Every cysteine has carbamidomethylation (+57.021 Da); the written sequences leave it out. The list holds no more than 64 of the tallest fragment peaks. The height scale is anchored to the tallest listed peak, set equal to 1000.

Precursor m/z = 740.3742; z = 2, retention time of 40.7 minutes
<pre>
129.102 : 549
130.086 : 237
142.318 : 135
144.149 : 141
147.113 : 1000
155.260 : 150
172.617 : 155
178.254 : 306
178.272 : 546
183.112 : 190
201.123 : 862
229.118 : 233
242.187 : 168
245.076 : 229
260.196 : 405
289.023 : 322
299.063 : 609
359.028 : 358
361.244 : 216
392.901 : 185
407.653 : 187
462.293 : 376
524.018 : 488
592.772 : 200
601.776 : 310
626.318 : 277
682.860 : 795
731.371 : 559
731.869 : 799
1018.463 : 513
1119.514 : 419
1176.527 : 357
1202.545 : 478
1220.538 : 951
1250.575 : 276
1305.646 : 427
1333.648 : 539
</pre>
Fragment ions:
147.113 → y1 +K
260.196 → y2 +L
361.244 → y3 +T
462.293 → y4 +T
626.318 → y11(2+)
682.860 → y12(2+) +L
229.118 → b2 +DL
1018.463 → b9
1119.514 → b10 +T
1220.538 → b11 +T
1333.648 → b12 +L
129.102 → y1-H2O
130.086 → y1-NH3
242.187 → y2-H2O
1202.545 → b11-H2O
601.776 → b11-H2O(2+)
201.123 → a2
1305.646 → a12
731.371 → precursor-H2O(2+)
731.869 → precursor-NH3(2+)
Interpretation: DLNFERGGETTLK (confident, 99%)
PTMs: none
Elemental formula: C63H102N18O23
Precursor mass error: -1.8 ppm
Explained intensity: 68%
Species: Mus musculus
Precursor neutral mass: 1478.734 Da
Stretches of unproven order: N3-E9

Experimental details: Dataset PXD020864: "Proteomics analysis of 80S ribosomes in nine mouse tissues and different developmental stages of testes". The sample analysed here came from Mus musculus. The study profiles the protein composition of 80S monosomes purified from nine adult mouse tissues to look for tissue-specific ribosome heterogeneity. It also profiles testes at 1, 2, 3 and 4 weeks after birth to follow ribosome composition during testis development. Conditions of this sample: material: brain; time: adult; extract: 80S ribosome (monosome) proteins. Digestion enzyme: trypsin. Acquired on Orbitrap Fusion Lumos with HCD.